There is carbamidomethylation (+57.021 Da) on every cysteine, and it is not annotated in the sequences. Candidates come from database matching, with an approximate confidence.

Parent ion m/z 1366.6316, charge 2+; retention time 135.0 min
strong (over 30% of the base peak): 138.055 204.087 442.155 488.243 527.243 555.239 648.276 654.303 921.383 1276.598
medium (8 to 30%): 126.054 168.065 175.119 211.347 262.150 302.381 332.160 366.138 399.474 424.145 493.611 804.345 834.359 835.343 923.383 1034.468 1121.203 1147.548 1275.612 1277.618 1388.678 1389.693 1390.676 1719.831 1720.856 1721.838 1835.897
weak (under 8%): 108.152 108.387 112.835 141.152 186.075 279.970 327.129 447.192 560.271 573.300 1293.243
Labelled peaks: 175.119 -> y1 +R | 262.150 -> y2 +S | 488.243 -> y4 +PE | 648.276 -> y5 +C | 834.359 -> y6 +W | 921.383 -> y7 +S | 1034.468 -> y8 +I | 1147.548 -> y9 +I | 1275.612 -> y10 +Q | 1388.678 -> y11 +I | 1719.831 -> y14 +PYA | 327.129 -> b3 +[Gln->pyro-Glu]-QNT | 442.155 -> b4 +D | 555.239 -> b5 +I | 654.303 -> b6 +V | 424.145 -> b4-H2O | 527.243 -> a5 | 332.160 -> int(PYA) | 447.192 -> int(DPYA) | 573.300 -> int(PYAIQ) | 1389.693 -> y11 iso1 | 1390.676 -> y11 iso2
Peptide: [Gln->pyro-Glu]-QNTDIVDEDPYAIQIISWCPESR - high
Elemental formula: C119H178N30O42S
Precursor error: +1.9 ppm
Matched intensity: 64%
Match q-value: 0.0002
Neutral mass: 2731.249 Da
Order not shown by the fragments: Q1-T3, D7-D9, P10-A12, P20-E21

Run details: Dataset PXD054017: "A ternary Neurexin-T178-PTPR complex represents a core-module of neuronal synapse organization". Organisms in this study: Mus musculus and Rattus norvegicus. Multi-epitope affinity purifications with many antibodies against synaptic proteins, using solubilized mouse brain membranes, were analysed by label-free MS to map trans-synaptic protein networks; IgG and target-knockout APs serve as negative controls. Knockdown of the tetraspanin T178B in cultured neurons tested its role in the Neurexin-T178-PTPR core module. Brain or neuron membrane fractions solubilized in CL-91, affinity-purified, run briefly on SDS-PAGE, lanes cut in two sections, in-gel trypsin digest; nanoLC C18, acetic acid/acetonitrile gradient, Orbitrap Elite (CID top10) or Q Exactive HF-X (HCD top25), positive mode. For digestion, trypsin was used. MS/MS fragmentation: HCD.